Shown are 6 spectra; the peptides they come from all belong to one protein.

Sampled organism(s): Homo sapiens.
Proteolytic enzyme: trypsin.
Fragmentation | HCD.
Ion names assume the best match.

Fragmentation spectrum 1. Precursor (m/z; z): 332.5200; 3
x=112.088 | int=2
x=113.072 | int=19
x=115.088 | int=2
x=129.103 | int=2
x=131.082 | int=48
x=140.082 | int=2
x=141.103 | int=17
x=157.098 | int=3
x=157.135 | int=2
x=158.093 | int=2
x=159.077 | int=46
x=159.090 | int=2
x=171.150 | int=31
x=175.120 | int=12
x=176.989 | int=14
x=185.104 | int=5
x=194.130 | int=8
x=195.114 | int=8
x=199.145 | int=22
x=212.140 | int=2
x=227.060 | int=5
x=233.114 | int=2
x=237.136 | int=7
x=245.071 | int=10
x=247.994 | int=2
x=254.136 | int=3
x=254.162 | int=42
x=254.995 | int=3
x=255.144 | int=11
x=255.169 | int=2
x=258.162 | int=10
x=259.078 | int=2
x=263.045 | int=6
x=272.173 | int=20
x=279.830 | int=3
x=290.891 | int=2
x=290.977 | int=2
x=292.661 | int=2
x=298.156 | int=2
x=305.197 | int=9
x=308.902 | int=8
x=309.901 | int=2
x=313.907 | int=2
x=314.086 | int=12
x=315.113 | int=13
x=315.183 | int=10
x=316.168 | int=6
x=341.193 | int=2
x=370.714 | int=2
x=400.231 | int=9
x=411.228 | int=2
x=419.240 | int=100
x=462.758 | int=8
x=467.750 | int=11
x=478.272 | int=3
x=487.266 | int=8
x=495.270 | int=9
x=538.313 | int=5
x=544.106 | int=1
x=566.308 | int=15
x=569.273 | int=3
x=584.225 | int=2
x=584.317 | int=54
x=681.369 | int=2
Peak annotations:
* 175.120 = y1 +R
* 272.173 = y2 +P
* 400.231 = y4 +GA
* 487.266 = y5 +S
* 584.317 = y6 +P
* 292.661 = y6 2+
* 370.714 = y7 2+ +R
* 419.240 = y8 2+ +P
* 279.830 = y8 3+
* 462.758 = y9 2+ +S
* 159.077 = b2 +AS
* 255.144 = b5 2+ +PRP
* 158.093 = y1-NH3
* 254.162 = y2-H2O
* 566.308 = y6-H2O
* 131.082 = a2
* 341.193 = internal-SPR
* 495.270 = internal-PRPSG
* 112.088 = Imm-R-NH3
Peptide call: ASPRPSGAPR
Match confidence: confident

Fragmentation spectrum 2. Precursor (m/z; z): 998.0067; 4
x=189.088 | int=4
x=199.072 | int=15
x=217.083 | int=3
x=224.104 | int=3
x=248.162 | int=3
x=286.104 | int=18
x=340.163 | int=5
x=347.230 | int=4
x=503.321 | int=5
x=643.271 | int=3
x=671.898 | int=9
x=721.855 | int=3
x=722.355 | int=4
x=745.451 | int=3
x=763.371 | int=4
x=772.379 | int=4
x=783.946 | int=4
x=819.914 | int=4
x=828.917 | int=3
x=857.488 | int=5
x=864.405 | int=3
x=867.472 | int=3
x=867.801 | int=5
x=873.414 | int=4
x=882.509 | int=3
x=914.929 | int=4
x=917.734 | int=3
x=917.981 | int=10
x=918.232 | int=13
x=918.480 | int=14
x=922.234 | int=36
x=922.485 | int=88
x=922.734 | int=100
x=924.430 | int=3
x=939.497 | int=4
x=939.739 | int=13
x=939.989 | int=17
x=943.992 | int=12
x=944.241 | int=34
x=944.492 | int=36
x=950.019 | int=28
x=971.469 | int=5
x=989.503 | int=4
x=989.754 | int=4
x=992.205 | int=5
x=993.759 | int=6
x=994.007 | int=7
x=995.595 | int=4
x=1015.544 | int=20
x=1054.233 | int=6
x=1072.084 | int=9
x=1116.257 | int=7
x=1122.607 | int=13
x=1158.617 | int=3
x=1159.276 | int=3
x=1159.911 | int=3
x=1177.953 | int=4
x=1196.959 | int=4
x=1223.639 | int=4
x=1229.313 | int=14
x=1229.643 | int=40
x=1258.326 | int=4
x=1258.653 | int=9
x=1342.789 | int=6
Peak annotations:
* 248.162 = y2 +TK
* 347.230 = y3 +V
* 503.321 = y5 +GV
* 745.451 = y7 +LE
* 882.509 = y8 +H
* 995.595 = y9 +L
* 1342.789 = y12 +PHI
* 671.898 = y12 2+
* 783.946 = y14 2+ +SH
* 857.488 = y15 2+ +F
* 950.019 = y17 2+ +GQ
* 1015.544 = y18 2+ +M
* 1072.084 = y19 2+ +I
* 1122.607 = y20 2+ +T
* 867.472 = y23 3+ +REA
* 992.205 = y26 3+ +NFL
* 1054.233 = y27 3+ +W
* 1116.257 = y28 3+ +W
* 1177.953 = y30 3+ +GQ
* 1196.959 = y31 3+ +G
* 1229.313 = y32 3+ +P
* 922.234 = y32 4+
* 1258.326 = y33 3+ +S
* 943.992 = y33 4+
* 217.083 = b2 +DT
* 643.271 = b7
* 873.414 = b15 2+
* 199.072 = b2-H2O
* 286.104 = b3-H2O
* 864.405 = b15-H2O 2+
* 914.929 = b16-H2O 2+
* 971.469 = b17-H2O 2+
* 189.088 = a2
* 993.759 = precursor-NH3 4+
* 340.163 = internal-PGGQ
* 867.801 = y23 3+ M+1
* 922.485 = y32 4+ M+1
* 922.734 = y32 4+ M+2
* 944.241 = y33 4+ M+1
* 944.492 = y33 4+ M+2
* 994.007 = precursor-NH3 4+ M+1
* 1229.643 = y32 3+ M+1
* 1258.653 = y33 3+ M+1
Peptide call: DTSPGGQWWNFLREATIMGQFSHPHILHLEGVVTK
Match confidence: confident

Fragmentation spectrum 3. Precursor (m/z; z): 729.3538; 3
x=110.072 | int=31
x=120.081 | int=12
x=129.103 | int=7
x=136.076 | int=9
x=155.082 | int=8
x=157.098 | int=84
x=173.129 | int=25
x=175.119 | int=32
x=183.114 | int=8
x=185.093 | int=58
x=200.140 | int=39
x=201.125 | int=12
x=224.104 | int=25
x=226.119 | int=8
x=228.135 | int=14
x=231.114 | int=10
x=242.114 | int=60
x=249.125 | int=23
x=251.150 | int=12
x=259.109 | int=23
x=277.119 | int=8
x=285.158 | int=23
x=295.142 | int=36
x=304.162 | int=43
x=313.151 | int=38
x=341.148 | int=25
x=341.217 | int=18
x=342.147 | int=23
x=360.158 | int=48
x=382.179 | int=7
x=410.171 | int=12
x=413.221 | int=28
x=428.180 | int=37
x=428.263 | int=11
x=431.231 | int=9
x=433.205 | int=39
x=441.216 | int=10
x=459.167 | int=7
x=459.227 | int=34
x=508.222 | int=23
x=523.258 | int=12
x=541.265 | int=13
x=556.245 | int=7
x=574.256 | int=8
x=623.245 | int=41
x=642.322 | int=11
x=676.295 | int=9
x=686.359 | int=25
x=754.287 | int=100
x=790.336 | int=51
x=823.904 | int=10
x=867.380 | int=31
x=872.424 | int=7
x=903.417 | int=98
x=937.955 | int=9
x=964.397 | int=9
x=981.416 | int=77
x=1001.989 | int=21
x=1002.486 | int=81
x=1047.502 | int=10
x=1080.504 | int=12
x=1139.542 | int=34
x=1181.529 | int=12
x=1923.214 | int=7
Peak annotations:
* 175.119 = y1 +R
* 304.162 = y2 +E
* 433.205 = y3 +E
* 676.295 = y5 +QD
* 790.336 = y6 +N
* 903.417 = y7 +L
* 1002.486 = y8 +V
* 1139.542 = y9 +H
* 185.093 = b2 +SP
* 242.114 = b3 +G
* 313.151 = b4 +A
* 428.180 = b5 +N(+0.98)
* 541.265 = b6 +L
* 1047.502 = b10
* 224.104 = b3-H2O
* 295.142 = b4-H2O
* 410.171 = b5-H2O
* 523.258 = b6-H2O
* 157.098 = a2
* 285.158 = a4
* 155.082 = internal-PG
* 200.140 = internal-LN-CO
* 226.119 = internal-PGA
* 228.135 = internal-LN
* 251.150 = internal-LH
* 341.148 = internal-PGAN(+0.98)
* 110.072 = Imm-H
* 136.076 = Imm-Y
Peptide call: SPGAN(+0.98)LTYELHVLNQDEER
Match confidence: confident

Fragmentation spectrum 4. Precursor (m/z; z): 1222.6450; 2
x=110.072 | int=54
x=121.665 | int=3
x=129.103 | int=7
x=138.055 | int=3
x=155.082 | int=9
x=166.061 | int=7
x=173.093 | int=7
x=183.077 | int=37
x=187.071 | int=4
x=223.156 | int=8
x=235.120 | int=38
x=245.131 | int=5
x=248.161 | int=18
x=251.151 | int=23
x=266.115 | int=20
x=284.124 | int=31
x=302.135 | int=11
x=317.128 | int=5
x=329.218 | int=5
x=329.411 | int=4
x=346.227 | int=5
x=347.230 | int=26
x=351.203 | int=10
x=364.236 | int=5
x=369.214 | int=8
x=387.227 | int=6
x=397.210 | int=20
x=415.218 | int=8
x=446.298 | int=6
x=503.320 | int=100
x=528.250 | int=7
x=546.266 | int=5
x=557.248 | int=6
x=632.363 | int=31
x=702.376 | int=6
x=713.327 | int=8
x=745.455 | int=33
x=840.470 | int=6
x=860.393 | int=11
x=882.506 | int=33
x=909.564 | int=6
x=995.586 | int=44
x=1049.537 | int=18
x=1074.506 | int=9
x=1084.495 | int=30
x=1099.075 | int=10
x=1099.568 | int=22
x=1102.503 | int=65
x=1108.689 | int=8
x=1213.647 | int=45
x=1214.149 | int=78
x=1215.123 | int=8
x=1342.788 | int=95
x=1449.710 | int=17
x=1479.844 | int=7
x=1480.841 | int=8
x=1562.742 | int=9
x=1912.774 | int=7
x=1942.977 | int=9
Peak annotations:
* 248.161 = y2 +TK
* 347.230 = y3 +V
* 446.298 = y4 +V
* 503.320 = y5 +G
* 632.363 = y6 +E
* 745.455 = y7 +L
* 882.506 = y8 +H
* 995.586 = y9 +L
* 1108.689 = y10 +I
* 1342.788 = y12 +PH
* 1479.844 = y13 +H
* 302.135 = b3 +EAT
* 415.218 = b4 +I
* 546.266 = b5 +M
* 1102.503 = b10
* 1449.710 = b13 +PHI
* 1049.537 = b19 2+
* 1099.075 = b20 2+ +V
* 129.103 = y1-H2O
* 329.218 = y3-H2O
* 183.077 = b2-H2O
* 284.124 = b3-H2O
* 397.210 = b4-H2O
* 528.250 = b5-H2O
* 713.327 = b7-H2O
* 860.393 = b8-H2O
* 1084.495 = b10-H2O
* 173.093 = a2
* 387.227 = a4
* 1074.506 = a10
* 1213.647 = precursor-H2O 2+
* 1214.149 = precursor-NH3 2+
* 187.071 = internal-EG
* 223.156 = internal-HI-CO
* 235.120 = internal-HP
* 245.131 = internal-IM
* 251.151 = internal-HI
* 317.128 = internal-MGQ
* 364.236 = internal-HIL
* 110.072 = Imm-H
* 1099.568 = b20 2+ M+1
* 1480.841 = y13 M+1
Peptide call: EATIMGQFSHPHILHLEGVVTK
Match confidence: confident

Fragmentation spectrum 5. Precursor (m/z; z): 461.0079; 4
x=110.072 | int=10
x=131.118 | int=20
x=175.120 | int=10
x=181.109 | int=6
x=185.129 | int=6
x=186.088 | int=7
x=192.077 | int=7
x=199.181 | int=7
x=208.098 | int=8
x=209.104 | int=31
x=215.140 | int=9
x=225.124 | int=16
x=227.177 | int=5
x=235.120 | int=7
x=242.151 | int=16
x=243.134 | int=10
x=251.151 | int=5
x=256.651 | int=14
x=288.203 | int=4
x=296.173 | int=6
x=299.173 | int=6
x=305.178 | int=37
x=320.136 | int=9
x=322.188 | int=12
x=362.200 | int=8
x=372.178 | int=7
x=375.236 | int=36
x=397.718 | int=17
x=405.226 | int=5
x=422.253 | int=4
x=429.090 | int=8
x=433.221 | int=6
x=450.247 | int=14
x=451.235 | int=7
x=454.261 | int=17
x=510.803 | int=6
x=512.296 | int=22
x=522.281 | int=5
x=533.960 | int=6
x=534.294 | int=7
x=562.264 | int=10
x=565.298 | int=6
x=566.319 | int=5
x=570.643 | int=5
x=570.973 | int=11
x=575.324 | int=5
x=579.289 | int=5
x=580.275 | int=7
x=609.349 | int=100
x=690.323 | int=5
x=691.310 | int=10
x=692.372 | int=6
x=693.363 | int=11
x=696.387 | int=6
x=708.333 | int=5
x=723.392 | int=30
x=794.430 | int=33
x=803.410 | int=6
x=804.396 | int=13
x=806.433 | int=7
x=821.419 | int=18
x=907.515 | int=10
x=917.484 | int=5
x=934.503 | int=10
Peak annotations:
* 175.120 = y1 +R
* 288.203 = y2 +L
* 375.236 = y3 +S
* 512.296 = y4 +H
* 256.651 = y4 2+
* 609.349 = y5 +P
* 305.178 = y5 2+
* 723.392 = y6 +N
* 362.200 = y6 2+
* 794.430 = y7 +A
* 397.718 = y7 2+
* 907.515 = y8 +L
* 454.261 = y8 2+
* 510.803 = y9 2+ +L
* 575.324 = y10 2+ +Q(+0.98)
* 696.387 = y12 2+ +LE
* 533.960 = y14 3+ +AH
* 242.151 = b2 +LQ
* 450.247 = b4 +AH
* 692.372 = b6 +LE
* 821.419 = b7 +Q(+0.98)
* 934.503 = b8 +L
* 296.173 = y5-H2O 2+
* 566.319 = y10-H2O 2+
* 225.124 = b2-NH3
* 433.221 = b4-NH3
* 803.410 = b7-H2O
* 804.396 = b7-NH3
* 917.484 = b8-NH3
* 422.253 = a4
* 181.109 = internal-AH-CO
* 185.129 = internal-LA
* 186.088 = internal-AN
* 199.181 = internal-LL-CO
* 209.104 = internal-AH
* 215.140 = internal-LE-CO
* 227.177 = internal-LL
* 235.120 = internal-PH
* 243.134 = internal-LE
* 251.151 = internal-HL
* 299.173 = internal-LAN
* 322.188 = internal-AHL
* 372.178 = internal-LEQ(+0.98)
* 451.235 = internal-AHLE
* 110.072 = Imm-H
* 534.294 = y14 3+ M+1
Peptide call: LQAHLEQ(+0.98)LLANPHSLR
Match confidence: confident

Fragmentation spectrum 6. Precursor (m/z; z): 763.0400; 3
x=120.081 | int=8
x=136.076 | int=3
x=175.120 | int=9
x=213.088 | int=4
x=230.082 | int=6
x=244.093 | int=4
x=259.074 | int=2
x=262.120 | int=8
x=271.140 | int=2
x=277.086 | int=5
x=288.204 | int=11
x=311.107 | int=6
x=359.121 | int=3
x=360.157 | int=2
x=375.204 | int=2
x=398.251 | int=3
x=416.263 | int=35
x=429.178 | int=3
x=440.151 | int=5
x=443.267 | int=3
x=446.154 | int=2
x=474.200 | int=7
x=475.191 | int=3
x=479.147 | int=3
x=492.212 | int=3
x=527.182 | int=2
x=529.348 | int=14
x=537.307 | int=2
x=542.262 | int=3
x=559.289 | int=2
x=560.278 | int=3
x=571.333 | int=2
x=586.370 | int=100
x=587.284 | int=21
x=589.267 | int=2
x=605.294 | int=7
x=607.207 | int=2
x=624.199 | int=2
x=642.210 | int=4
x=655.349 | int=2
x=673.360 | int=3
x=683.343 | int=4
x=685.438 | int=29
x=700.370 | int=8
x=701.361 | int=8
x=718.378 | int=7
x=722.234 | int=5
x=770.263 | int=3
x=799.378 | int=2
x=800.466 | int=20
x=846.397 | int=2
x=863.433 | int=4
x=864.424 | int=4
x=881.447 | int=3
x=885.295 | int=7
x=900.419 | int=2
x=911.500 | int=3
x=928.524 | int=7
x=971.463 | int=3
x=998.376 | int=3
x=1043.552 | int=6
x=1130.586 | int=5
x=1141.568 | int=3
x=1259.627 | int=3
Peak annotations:
* 175.120 = y1 +R
* 288.204 = y2 +L
* 416.263 = y3 +Q
* 529.348 = y4 +I
* 586.370 = y5 +G
* 685.438 = y6 +V
* 800.466 = y7 +D
* 928.524 = y8 +Q
* 1043.552 = y9 +D
* 1130.586 = y10 +S
* 1259.627 = y11 +E
* 492.212 = b4
* 605.294 = b5 +L
* 718.378 = b6 +L
* 881.447 = b7 +Y
* 398.251 = y3-H2O
* 911.500 = y8-NH3
* 213.088 = b2-H2O
* 360.157 = b3-H2O
* 474.200 = b4-H2O
* 587.284 = b5-H2O
* 700.370 = b6-H2O
* 863.433 = b7-H2O
* 864.424 = b7-NH3
* 244.093 = internal-DQ
* 259.074 = internal-M(+15.99)E-H2O
* 262.120 = internal-FN
* 277.086 = internal-M(+15.99)E
* 311.107 = internal-YM(+15.99)
* 359.121 = internal-DQD
* 375.204 = internal-FNL
* 440.151 = internal-YM(+15.99)E
* 446.154 = internal-SDQD
* 479.147 = internal-M(+15.99)ESD
* 527.182 = internal-YM(+15.99)ES
* 120.081 = Imm-F
* 136.076 = Imm-Y
Peptide call: ETFNLLYM(+15.99)ESDQDVGIQLR
Match confidence: confident

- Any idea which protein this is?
  Ephrin type-A receptor 1 (EPHA1, P21709).

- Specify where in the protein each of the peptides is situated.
  ETFNLLYMESDQDVGIQLR (120-138), ASPRPSGAPR (237-246), SPGANLTYELHVLNQDEER (474-492), DTSPGGQWWNFLREATIMGQFSHPHILHLEGVVTK (660-694), EATIMGQFSHPHILHLEGVVTK (673-694), LQAHLEQLLANPHSLR (876-891).

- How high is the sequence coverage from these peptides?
  99 of its 976 residues (10%).